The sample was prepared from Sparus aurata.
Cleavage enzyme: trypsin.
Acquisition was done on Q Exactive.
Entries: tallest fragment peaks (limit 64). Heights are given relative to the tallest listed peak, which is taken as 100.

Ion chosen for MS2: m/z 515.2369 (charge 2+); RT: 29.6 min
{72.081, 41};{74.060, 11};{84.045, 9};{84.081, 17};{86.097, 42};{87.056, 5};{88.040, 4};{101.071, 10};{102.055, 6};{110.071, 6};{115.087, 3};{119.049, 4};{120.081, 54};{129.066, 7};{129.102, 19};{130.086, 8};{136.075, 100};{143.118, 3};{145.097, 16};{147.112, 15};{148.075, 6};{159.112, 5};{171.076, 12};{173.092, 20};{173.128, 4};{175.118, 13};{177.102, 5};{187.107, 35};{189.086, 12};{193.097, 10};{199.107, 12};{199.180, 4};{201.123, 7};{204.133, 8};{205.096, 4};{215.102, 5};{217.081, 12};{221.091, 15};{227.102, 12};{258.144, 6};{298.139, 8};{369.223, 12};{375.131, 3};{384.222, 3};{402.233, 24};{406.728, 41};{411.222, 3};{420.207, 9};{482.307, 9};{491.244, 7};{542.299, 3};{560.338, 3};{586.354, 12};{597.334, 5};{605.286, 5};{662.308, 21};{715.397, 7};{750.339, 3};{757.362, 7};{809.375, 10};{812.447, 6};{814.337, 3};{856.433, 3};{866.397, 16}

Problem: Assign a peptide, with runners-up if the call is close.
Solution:
#1 YGFGNAGSEK | confident

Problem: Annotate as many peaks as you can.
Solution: [(147.11, "y1"), (420.21, "y4"), (491.24, "y5"), (605.29, "y6"), (662.31, "y7"), (809.38, "y8"), (866.40, "y9"), (221.09, "b2"), (129.10, "y1-H2O"), (130.09, "y1-NH3"), (258.14, "y2-H2O"), (193.10, "a2"), (84.05, "Imm-E-H2O"), (84.08, "Imm-K-NH3"), (87.06, "Imm-N"), (102.06, "Imm-E"), (120.08, "Imm-F"), (136.08, "Imm-Y")]

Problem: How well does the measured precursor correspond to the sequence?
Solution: Computed m/z 515.2354, giving +2.8 ppm error.